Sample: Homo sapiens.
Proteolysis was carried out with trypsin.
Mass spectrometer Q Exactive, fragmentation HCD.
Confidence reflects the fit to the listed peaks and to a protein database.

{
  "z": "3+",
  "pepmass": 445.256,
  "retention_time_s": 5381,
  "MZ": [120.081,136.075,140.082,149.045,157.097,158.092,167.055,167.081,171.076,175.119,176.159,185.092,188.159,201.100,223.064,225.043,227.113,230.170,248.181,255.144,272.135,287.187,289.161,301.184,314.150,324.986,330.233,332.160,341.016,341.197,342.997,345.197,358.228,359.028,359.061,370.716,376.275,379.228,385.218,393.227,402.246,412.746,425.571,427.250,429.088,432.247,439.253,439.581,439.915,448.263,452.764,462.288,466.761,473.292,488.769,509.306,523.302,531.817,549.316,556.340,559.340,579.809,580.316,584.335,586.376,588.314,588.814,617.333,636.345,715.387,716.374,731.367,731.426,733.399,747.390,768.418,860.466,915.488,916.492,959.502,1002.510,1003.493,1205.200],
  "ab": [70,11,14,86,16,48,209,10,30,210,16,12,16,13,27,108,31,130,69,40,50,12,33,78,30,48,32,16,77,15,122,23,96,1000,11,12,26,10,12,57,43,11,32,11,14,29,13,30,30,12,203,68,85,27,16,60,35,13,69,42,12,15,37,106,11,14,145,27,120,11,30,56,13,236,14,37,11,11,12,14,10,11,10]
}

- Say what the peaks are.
  y6 733.399; y1 175.119; whole tag 230.170; y5 636.345; b3-NH3 584.335; b1 358.228; b6++ 466.761; b3++ 301.184; Imm-F 120.081; y4 549.316; b5++ 393.227; y2-NH3 272.135; y1-NH3 158.092; y3 402.246; b5-NH3 768.418; b7++ 523.302; y2 289.161; a1 330.233; internal-PSF-H2O 314.150; precursor-NH3+++ iso1 439.915; y6-NH3 716.374; precursor-NH3+++ 439.581; internal-PSF 332.160; y8++ 488.769; b4-NH3++ 341.197; y8-NH3 959.502; precursor-H2O+++ 439.253; b6-NH3 iso1 916.492; y3-NH3 385.218; y6-H2O 715.387; b6-NH3 915.488; b2-H2O 427.250

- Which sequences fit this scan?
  {"[TMT6plex]-QSRPSFINR": "high"}

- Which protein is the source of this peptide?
  Tumor protein p63-regulated gene 1-like protein (TPRG1L, Q5T0D9), residues 170 to 178.